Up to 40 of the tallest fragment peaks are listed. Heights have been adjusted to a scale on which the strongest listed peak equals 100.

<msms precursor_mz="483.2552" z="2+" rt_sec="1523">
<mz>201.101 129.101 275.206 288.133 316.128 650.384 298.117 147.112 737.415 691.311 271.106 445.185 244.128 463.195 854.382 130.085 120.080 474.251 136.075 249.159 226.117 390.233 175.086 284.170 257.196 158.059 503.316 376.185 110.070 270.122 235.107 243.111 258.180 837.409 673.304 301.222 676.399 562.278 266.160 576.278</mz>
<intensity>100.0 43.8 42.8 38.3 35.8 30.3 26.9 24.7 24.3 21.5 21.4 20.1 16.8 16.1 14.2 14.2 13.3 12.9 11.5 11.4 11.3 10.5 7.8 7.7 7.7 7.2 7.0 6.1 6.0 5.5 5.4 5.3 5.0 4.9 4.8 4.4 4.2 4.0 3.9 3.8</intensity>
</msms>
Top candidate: [Acetyl]-WSFIDKK [90%]
Elemental formula: C47H68N10O12 | Theoretical neutral mass: 964.5018 Da | Precursor mass error: -6.2 ppm | Backbone bonds with an ion: 6 of 6 | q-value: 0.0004 | Measured neutral mass: 964.496 Da
Labelled peaks: {"immonium F": 120.080, "y1-H2O": 129.101, "y1-NH3": 130.085, "y1": 147.112, "a1": 201.101, "internal-SF": 235.107, "internal-DK": 244.128, "y2-H2O": 257.196, "y2-NH3": 258.180, "y2": 275.206, "a2": 288.133, "b2-H2O": 298.117, "b2": 316.128, "internal-FID": 376.185, "y3": 390.233, "b3-H2O": 445.185, "b3": 463.195, "precursor-H2O^2": 474.251, "y4": 503.316, "b4": 576.278, "y5": 650.384, "b5": 691.311, "y6": 737.415}

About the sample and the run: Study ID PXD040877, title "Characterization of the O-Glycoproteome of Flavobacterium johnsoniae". Species: Flavobacterium johnsoniae UW101. Experimental condition: strain: UW101; material: soluble fraction; extract: SDS-PAGE gel bands, trypsin digest. For digestion, trypsin was used. MS/MS acquired on Orbitrap Fusion Lumos.